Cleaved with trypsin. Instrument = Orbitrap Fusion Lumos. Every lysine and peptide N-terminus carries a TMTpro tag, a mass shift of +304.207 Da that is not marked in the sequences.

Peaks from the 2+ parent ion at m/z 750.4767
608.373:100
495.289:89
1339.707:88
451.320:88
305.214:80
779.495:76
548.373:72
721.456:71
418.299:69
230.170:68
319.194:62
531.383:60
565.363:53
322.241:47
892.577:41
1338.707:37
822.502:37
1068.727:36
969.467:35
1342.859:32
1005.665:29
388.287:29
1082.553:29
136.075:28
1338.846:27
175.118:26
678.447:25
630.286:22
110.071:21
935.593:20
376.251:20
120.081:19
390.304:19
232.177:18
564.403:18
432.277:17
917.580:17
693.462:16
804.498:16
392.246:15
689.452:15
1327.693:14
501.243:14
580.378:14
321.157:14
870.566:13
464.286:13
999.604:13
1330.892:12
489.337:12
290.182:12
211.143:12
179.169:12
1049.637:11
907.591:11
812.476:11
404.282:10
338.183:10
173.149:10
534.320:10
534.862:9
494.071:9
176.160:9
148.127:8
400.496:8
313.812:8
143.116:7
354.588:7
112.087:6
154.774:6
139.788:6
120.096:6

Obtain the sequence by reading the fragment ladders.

The precursor, m/z 750.4767 with charge state 2+, has neutral mass 1498.939 Da.

For the y series, read from the C-terminus and start from water plus a proton (19.018):
y1 451.320: +432.302 = K(+304.21)
y2 565.363: +114.043 = N
y3 678.447: +113.084 = L/I
y4 779.495: +101.048 = T
y5 892.577: +113.082 = L/I
y6 1005.665: +113.088 = L/I
Step from the last y ion to MH+: 494.28 = W(+3.99) with the terminal +304.21

Start at 1.007 (a proton) and follow the b series from the N-terminus:
b1 495.289: +494.282 = W(+3.99) with the terminal +304.21
b2 608.373: +113.084 = L/I
b3 721.456: +113.083 = L/I
b4 822.502: +101.046 = T
b5 935.593: +113.091 = L/I
b6 1049.637: +114.044 = N
MH+ minus water minus the last b ion: 432.30 = K(+304.21)

Peptide matched to the spectrum: W(kyn)LITLNK, computed mass 1498.937 Da. The steps do not tell L from I, so the letters chosen there are not shown by the ladders.

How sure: 90%
Labelled peaks:
* 608.373 = b2
* 495.289 = b1
* 451.320 = y1
* 305.214 = intact tag
* 779.495 = y4
* 721.456 = b3
* 565.363 = y2
* 892.577 = y5
* 822.502 = b4
* 1005.665 = y6
* 678.447 = y3
* 935.593 = b5
* 917.580 = b5-H2O
* 693.462 = a3
* 804.498 = b4-H2O
* 580.378 = a2
* 1049.637 = b6
* 907.591 = a5